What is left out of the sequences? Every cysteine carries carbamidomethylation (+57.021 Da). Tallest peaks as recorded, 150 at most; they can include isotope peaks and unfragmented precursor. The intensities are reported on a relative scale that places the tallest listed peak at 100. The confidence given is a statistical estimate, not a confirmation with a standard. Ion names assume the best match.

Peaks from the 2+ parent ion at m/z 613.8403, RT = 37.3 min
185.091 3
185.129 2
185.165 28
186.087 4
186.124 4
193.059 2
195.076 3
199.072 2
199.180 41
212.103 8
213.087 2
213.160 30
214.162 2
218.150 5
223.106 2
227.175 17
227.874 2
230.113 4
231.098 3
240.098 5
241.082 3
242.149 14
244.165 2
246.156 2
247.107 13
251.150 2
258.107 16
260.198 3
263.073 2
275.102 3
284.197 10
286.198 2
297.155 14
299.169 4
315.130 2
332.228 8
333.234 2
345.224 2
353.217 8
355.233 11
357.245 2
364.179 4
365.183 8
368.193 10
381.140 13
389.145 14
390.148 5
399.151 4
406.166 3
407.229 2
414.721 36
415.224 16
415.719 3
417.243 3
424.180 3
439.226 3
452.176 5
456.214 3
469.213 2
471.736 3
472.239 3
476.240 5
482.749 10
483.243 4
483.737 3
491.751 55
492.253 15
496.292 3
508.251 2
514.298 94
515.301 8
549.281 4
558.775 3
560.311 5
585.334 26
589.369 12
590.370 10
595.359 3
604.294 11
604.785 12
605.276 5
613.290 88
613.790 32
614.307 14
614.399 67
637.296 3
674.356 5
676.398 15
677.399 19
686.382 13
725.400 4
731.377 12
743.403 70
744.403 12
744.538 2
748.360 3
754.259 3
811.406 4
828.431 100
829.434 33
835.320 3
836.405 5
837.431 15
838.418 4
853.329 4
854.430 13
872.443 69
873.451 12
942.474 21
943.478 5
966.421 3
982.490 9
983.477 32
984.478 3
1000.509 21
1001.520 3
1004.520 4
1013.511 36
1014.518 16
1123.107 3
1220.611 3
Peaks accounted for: 199.180 [a2]; 212.103 [internal-GTA-H2O]; 218.150 [y2]; 227.175 [b2]; 230.113 [internal-GTA]; 242.149 [internal-LQ]; 258.107 [internal-QQ(deam)]; 297.155 [internal-PAQ]; 315.130 [internal-QQ(deam)G]; 355.233 [b3]; 368.193 [internal-APAQ]; 417.243 [y4]; 491.751 [y10-H2O^2+]; 492.253 [y10-H2O^2+ isotope]; 514.298 [y5]; 515.301 [y5 isotope]; 585.334 [y6]; 686.382 [y7]; 725.400 [y8-H2O]; 743.403 [y8]; 744.403 [y8 isotope]; 854.430 [y9-H2O]; 872.443 [y9]; 873.451 [y9 isotope]; 982.490 [y10-H2O]; 983.477 [y10-NH3]; 984.478 [y10-NH3 isotope]; 1000.509 [y10]; 1001.520 [y10 isotope]
Suggested sequence: LLQQ(deam)GTAPAQAK (very high)
Modified residues: deamidation on Q4; Theoretical neutral mass: 1225.6667 Da; Mass error: -0.5 ppm; Explained intensity: 40%; From protein: Transcriptional repressor p66-alpha (GATAD2A, Q86YP4); Species: Homo sapiens; Measured neutral mass: 1225.666 Da

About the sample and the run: Sample species: Homo sapiens. A methods benchmark asking whether a fast online 2D SCX-RP UHPLC-MS/MS workflow can match or beat long-gradient 1D RP UHPLC-MS/MS for proteome coverage, given total analysis time and sample amount. A human cell lysate digest was analysed by 1D runs with gradients from 45 to 600 min in triplicate, and by 2D runs with short or long gradients over SCX salt-step fractions. The sample: run type: fraction series; material: cell lysate tryptic digest; method: 2D SCX-RP UHPLC-MS/MS, long gradients; fraction: SCX 20 mM salt step. Protein cleavage by trypsin. Acquired with HCD fragmentation.